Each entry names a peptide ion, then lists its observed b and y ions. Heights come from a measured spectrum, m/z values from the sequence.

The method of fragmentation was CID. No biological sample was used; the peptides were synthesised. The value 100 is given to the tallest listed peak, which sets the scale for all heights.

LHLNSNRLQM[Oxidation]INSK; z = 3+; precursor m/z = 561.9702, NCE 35
231.140(1) [y4²⁺]
234.145(7) [y2]
251.150(19) [b2]
283.158(1) [b5²⁺]
304.657(1) [y5²⁺]
348.188(1) [y3]
364.234(8) [b3]
368.687(1) [y6²⁺]
418.230(1) [b7²⁺]
425.229(1) [y7²⁺]
461.272(1) [y4]
474.772(1) [b8²⁺]
478.277(4) [b4]
503.279(7) [y8²⁺]
538.802(1) [b9²⁺]
560.301(1) [y9²⁺]
565.309(1) [b5]
603.817(4) [y10²⁺]
608.307(1) [y5]
612.319(2) [b10²⁺]
660.838(22) [y11²⁺]
668.861(2) [b11²⁺]
679.352(1) [b6]
717.380(100) [y12²⁺]
725.883(12) [b12²⁺]
736.366(2) [y6]
769.399(2) [b13²⁺]
785.910(2) [y13²⁺]
835.453(1) [b7]
849.450(1) [y7]
948.537(1) [b8]
1076.596(1) [b9]
1119.594(1) [y9]
1206.626(1) [y10]
1223.631(1) [b10]

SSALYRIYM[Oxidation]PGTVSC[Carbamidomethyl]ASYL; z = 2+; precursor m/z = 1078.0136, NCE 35
359.193(1) [b4]
382.197(1) [y3]
453.234(1) [y4]
522.256(1) [b5]
551.273(3) [b9²⁺]
613.265(2) [y5]
628.311(1) [b11²⁺]
678.357(5) [b6]
700.297(8) [y6]
728.369(1) [b13²⁺]
791.441(7) [b7]
799.365(3) [y7]
817.389(1) [y14²⁺]
851.900(1) [b15²⁺]
898.921(1) [y15²⁺]
900.413(1) [y8]
930.935(12) [b17²⁺]
954.504(31) [b8]
955.463(18) [y16²⁺]
957.435(2) [y9]
990.982(2) [y17²⁺]
1034.498(3) [y18²⁺]
1054.487(86) [y10]
1101.540(100) [b9]
1198.593(1) [b10]
1201.523(18) [y11]
1255.614(2) [b11]
1356.662(6) [b12]
1364.586(4) [y12]
1455.730(26) [b13]
1477.670(2) [y13]
1542.762(4) [b14]
1633.771(2) [y14]
1702.793(2) [b15]
1773.830(1) [b16]
1796.835(1) [y15]
1860.862(1) [b17]
1909.919(1) [y16]
1980.956(1) [y17]

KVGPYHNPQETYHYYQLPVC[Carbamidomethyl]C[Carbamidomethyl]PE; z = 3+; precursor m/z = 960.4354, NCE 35
382.245(1) [b4]
405.144(5) [y3]
447.235(1) [b8²⁺]
511.264(1) [b9²⁺]
545.308(1) [b5]
565.174(5) [y4]
575.786(1) [b10²⁺]
626.309(1) [b11²⁺]
664.243(1) [y5]
682.367(1) [b6]
707.841(1) [b12²⁺]
733.316(1) [y11²⁺]
761.296(29) [y6]
776.371(1) [b13²⁺]
796.410(1) [b7]
857.902(2) [b14²⁺]
865.371(1) [y13²⁺]
874.380(5) [y7]
893.463(1) [b8]
939.434(5) [b15²⁺]
1002.438(1) [y8]
1003.463(15) [b16²⁺]
1021.521(1) [b9]
1042.448(1) [y16²⁺]
1060.005(100) [b17²⁺]
1099.469(1) [y17²⁺]
1108.532(2) [b18²⁺]
1150.564(1) [b10]
1158.066(37) [b19²⁺]
1165.502(1) [y9]
1238.081(20) [b20²⁺]
1249.531(1) [y19²⁺]
1251.612(1) [b11]
1318.096(38) [b21²⁺]
1326.568(1) [y21²⁺]
1328.565(1) [y10]
1376.102(1) [y22²⁺]
1414.675(1) [b12]
1465.624(1) [y11]
1551.734(1) [b13]
1628.687(1) [y12]
1714.797(1) [b14]
1729.735(1) [y13]
1858.777(1) [y14]
1877.861(1) [b15]

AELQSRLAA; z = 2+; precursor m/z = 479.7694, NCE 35
161.092(4) [y2]
201.087(9) [b2]
259.158(1) [y5²⁺]
274.176(2) [y3]
314.171(6) [b3]
323.188(1) [y6²⁺]
343.185(1) [b6²⁺]
379.730(22) [y7²⁺]
399.727(14) [b7²⁺]
430.277(3) [y4]
435.246(100) [b8²⁺]
442.230(5) [b4]
444.251(2) [y8²⁺]
517.309(15) [y5]
529.262(1) [b5]
645.368(13) [y6]
685.363(8) [b6]
758.452(13) [y7]
798.447(16) [b7]
869.484(2) [b8]
887.495(1) [y8]

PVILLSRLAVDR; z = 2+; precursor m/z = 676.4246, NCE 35
197.128(5) [b2]
290.146(2) [y2]
310.213(14) [b3]
365.222(1) [y6²⁺]
389.214(3) [y3]
390.261(2) [b7²⁺]
408.738(1) [y7²⁺]
423.297(11) [b4]
446.803(1) [b8²⁺]
460.251(6) [y4]
465.280(2) [y8²⁺]
482.321(2) [b9²⁺]
521.822(4) [y9²⁺]
531.855(1) [b10²⁺]
536.381(3) [b5]
573.336(13) [y5]
578.364(8) [y10²⁺]
623.413(2) [b6]
627.898(3) [y11²⁺]
729.437(1) [y6]
779.514(9) [b7]
816.469(1) [y7]
892.598(4) [b8]
929.553(1) [y8]
963.635(8) [b9]
1042.637(1) [y9]
1062.703(8) [b10]
1155.721(1) [y10]
1177.730(100) [b11]
1254.789(1) [y11]